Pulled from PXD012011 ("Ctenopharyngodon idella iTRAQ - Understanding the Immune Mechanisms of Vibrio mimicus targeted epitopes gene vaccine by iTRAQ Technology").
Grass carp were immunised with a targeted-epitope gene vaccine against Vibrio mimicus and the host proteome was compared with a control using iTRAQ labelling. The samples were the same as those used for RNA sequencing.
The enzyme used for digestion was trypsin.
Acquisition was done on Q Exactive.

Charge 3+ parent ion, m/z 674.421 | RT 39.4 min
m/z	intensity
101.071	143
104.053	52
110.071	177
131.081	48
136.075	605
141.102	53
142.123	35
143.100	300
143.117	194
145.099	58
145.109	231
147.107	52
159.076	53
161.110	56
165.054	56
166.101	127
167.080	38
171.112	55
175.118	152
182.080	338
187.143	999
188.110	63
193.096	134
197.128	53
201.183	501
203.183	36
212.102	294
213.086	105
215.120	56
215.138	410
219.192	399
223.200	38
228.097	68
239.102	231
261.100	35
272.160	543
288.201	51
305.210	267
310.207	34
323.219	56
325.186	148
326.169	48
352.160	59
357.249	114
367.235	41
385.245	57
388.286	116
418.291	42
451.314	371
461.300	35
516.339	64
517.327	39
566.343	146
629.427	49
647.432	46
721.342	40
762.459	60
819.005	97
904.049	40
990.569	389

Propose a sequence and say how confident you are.
* TLGILTK[iTRAQ8plex]PDLVDK[iTRAQ8plex]	85%
* TIGILTK[iTRAQ8plex]PDLVDK[iTRAQ8plex]	15%
The sequence fits with Ile and with Leu.

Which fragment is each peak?
| m/z | ion |
|---|---|
| 187.143 | a2 |
| 197.128 | b2-H2O |
| 215.138 | b2 |
| 272.160 | b3 |
| 305.210 | cleaved tag |
| 326.169 | int PDL |
| 357.249 | a4 |
| 367.235 | b4-H2O |
| 385.245 | b4 |
| 451.314 | y1 |
| 516.339 | b7²⁺ |
| 566.343 | y2 |
| 629.427 | int LTK[iTRAQ8plex]-H2O |
| 647.432 | int LTK[iTRAQ8plex] |
| 762.459 | y8²⁺ |
| 819.005 | y9²⁺ |
| 904.049 | y11²⁺ |
| 990.569 | y6 |

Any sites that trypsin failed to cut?
There are none.

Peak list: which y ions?
y1, y2, y6, y8, y9 and y11.

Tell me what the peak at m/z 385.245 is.
The m/z 385.245 peak is b4, meaning the first 4 residues (TLGI), charge 1+.